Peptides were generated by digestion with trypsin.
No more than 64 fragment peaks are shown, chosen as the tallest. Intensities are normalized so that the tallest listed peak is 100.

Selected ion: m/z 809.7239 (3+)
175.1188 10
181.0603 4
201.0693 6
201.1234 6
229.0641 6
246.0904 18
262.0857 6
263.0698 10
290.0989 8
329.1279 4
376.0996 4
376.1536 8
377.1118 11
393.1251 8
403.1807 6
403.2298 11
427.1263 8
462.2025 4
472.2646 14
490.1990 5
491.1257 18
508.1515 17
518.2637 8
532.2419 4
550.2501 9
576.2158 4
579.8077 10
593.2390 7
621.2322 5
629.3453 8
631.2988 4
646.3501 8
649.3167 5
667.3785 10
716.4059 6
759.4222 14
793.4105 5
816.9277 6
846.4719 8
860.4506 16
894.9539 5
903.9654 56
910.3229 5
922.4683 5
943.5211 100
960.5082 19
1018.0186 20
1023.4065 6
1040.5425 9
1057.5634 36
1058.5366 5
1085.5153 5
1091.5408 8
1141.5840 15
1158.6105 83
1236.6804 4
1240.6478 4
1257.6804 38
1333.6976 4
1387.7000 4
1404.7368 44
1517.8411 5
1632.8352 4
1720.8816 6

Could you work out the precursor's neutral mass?
Subtract 1.00728 from the m/z and multiply the result by 3: 2426.150 Da.

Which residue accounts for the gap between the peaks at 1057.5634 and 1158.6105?
They sit 101.0471 apart, and that matches threonine (T) (residue mass 101.0477).

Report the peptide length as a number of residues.
Number of residues: 21.

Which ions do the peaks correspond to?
{"175.1188": "y1 +R", "403.2298": "y3 +VE", "518.2637": "y4 +D", "646.3501": "y5 +K", "846.4719": "y7 +SL", "943.5211": "y8 +P", "472.2646": "y8^2+", "1057.5634": "y9 +N", "1158.6105": "y10 +T", "579.8077": "y10^2+", "1257.6804": "y11 +V", "629.3453": "y11^2+", "1404.7368": "y12 +F", "1517.8411": "y13 +L", "816.9277": "y14^2+ +D", "860.4506": "y15^2+ +S", "903.9654": "y16^2+ +S", "960.5082": "y17^2+ +I", "1018.0186": "y18^2+ +D", "1091.5408": "y19^2+ +M[+15.9949]", "246.0904": "b2 +MN", "393.1251": "b3 +M[+15.9949]", "508.1515": "b4 +D", "621.2322": "b5 +I", "910.3229": "b8 +SSD", "1023.4065": "b9 +L", "1040.5425": "y9-NH3", "1141.5840": "y10-NH3", "1240.6478": "y11-NH3", "894.9539": "y16-H2O^2+", "229.0641": "b2-NH3", "329.1279": "b3-CH4SO", "376.0996": "b3-NH3", "491.1257": "b4-NH3", "593.2390": "a5", "201.1234": "int. IS", "262.0857": "int. NM[+15.9949]", "263.0698": "int. M[+15.9949]D", "290.0989": "int. SSD", "376.1536": "int. M[+15.9949]DI", "377.1118": "int. NM[+15.9949]D", "403.1807": "int. DISS", "490.1990": "int. NM[+15.9949]DI"}

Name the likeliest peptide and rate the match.
MNM[+15.9949]DISSDLFVTNPSLKDVER
Chance of being right: 99%

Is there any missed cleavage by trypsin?
Missed after K17; count 1.